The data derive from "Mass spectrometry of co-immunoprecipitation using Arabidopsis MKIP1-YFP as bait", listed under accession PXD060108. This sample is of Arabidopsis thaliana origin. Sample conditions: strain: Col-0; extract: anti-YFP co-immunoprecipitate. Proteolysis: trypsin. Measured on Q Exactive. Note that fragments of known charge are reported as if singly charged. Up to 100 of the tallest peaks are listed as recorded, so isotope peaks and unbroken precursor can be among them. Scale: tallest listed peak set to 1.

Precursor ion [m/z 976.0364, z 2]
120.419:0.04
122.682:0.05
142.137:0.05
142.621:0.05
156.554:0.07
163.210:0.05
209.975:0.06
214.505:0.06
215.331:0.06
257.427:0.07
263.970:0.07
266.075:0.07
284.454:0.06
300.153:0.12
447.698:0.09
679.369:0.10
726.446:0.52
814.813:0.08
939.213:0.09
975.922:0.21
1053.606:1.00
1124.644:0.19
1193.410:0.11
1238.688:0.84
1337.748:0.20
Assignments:
y6: 726.446
y9: 1053.606
y10: 1124.644
y11: 1238.688
y12: 1337.748
b3: 300.153
Match: GELAATAVNAPMVPLEVLR
Match confidence: 90%
Calculated monoisotopic mass: 1950.0608 Da; Error: -1.3 ppm; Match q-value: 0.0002; Order not shown by the fragments: G1-L3, A4-A7, P11-V13, P14-R19